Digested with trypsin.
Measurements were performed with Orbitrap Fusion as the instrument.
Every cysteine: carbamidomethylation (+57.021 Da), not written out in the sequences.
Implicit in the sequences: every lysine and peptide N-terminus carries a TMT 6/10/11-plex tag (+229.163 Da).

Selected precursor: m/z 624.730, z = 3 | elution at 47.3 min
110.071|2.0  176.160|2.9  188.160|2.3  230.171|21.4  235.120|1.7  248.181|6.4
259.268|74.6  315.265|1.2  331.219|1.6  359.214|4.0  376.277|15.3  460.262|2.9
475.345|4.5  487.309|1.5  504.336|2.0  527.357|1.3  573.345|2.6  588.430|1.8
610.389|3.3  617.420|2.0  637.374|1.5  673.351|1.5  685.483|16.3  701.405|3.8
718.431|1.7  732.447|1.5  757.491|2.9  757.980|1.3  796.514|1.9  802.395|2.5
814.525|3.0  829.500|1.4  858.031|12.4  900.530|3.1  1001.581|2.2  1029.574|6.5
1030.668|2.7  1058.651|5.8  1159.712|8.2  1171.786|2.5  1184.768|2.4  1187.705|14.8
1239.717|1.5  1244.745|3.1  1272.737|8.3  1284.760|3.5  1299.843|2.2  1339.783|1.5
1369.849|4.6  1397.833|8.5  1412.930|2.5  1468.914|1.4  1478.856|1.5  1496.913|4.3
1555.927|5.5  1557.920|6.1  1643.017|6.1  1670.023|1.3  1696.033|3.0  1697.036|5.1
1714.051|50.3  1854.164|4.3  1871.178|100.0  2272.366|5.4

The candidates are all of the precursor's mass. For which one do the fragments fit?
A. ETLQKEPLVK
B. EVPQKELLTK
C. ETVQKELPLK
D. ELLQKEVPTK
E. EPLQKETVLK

Which one? A, ETLQKEPLVK.

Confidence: 0.99
Ion assignments: 230.171 [whole tag]; 331.219 [a1]; 359.214 [b1]; 376.277 [y1]; 460.262 [b2]; 475.345 [y2]; 573.345 [b3]; 588.430 [y3]; 685.483 [y4]; 701.405 [b4]; 757.491 [y9++]; 796.514 [y5-H2O]; 814.525 [y5]; 1159.712 [a6]; 1171.786 [y6]; 1187.705 [b6]; 1284.760 [b7]; 1299.843 [y7]; 1369.849 [a8]; 1397.833 [b8]; 1412.930 [y8]; 1468.914 [a9]; 1496.913 [b9]
Further peaks fit a co-eluting peptide: WQEEIKPHQQDLQK [z=4] - 504.336 [y2]; 617.420 [y3]; 673.351 [b3]; 732.447 [y4]; 802.395 [b4]; 1272.737 [b6]